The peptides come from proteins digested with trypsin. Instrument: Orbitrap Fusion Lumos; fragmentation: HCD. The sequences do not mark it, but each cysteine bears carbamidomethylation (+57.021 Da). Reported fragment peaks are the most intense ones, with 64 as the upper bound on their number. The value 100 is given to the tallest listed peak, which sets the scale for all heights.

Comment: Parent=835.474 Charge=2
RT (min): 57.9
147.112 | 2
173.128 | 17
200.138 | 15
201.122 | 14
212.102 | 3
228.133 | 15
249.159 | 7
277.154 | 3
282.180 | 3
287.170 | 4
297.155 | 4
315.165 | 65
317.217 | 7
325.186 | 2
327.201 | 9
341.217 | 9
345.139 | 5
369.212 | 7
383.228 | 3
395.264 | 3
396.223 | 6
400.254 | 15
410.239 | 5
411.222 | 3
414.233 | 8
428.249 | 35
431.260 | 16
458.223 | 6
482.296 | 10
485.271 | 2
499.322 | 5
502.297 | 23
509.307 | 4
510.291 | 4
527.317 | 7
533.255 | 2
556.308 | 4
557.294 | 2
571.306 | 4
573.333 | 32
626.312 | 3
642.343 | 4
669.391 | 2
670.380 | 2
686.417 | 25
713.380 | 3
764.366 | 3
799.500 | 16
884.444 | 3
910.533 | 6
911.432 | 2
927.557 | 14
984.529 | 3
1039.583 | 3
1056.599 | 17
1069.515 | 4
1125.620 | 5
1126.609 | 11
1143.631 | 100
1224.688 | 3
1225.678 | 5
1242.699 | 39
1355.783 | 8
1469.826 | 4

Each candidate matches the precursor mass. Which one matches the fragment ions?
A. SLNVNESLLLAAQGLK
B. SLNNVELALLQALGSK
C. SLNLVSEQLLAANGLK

The answer is SLNLVSEQLLAANGLK, option C.

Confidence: 99%
Identified fragments: y_1 (147.11), y_3 (317.22), y_4 (431.26), y_5 (502.30), y_6 (573.33), y_7 (686.42), y_8 (799.50), y_8++ (400.25), y_9 (927.56), y_10 (1056.60), y_11 (1143.63), y_12 (1242.70), y_13 (1355.78), y_14 (1469.83), b_2 (201.12), b_3 (315.17), b_4 (428.25), b_5 (527.32), b_9 (984.53), y_4-NH3 (414.23), y_5-NH3 (485.27), y_6-NH3 (556.31), y_7-NH3 (669.39), y_9-NH3 (910.53), y_10-NH3 (1039.58), y_11-H2O (1125.62), y_11-NH3 (1126.61), y_12-H2O (1224.69), y_12-NH3 (1225.68), b_3-H2O (297.16), b_4-H2O (410.24), b_4-NH3 (411.22), b_5-H2O (509.31), b_5-NH3 (510.29), a_2 (173.13), a_3 (287.17), a_5 (499.32), internal-LN-CO (200.14), internal-LN (228.13), internal-NLV (327.20), internal-LNL (341.22), internal-SEQ (345.14), internal-SEQL (458.22)